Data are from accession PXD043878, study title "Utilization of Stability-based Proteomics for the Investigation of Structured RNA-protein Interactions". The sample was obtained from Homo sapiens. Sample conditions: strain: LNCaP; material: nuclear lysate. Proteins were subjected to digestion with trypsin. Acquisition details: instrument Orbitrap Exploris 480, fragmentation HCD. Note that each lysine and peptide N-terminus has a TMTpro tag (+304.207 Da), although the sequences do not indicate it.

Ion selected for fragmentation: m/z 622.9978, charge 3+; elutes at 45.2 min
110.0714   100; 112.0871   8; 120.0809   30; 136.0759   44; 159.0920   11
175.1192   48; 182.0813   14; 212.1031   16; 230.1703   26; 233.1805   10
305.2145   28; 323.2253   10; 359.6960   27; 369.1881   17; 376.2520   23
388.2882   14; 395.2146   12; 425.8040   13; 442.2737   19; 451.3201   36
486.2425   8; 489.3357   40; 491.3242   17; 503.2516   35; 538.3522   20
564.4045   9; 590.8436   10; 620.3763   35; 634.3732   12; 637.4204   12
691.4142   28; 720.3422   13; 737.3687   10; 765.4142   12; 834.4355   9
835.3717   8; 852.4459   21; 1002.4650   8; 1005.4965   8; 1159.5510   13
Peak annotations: 175.1192 -> y1, 737.3687 -> y6, 369.1881 -> y6++, 376.2520 -> b1, 489.3357 -> b2, 620.3763 -> b3, 691.4142 -> b4, 486.2425 -> y4-NH3, 720.3422 -> y6-NH3, 835.3717 -> y7-NH3, 1159.5510 -> y10-NH3, 112.0871 -> Imm-R-NH3, 120.0809 -> Imm-F, 305.2145 -> whole tag
Proposed peptides:
1. ALMAPNLDSFGRDR [90%]
Modifications: only the fixed ones | Monoisotopic mass: 1865.9743 Da | Error: -1.4 ppm | Matched intensity: 37% | Cleavages seen: 6 of 13 | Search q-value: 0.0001 | Protein match: PAX3- and PAX7-binding protein 1 (PAXBP1, Q9Y5B6) | Organism: Homo sapiens | Observed mass: 1865.972 Da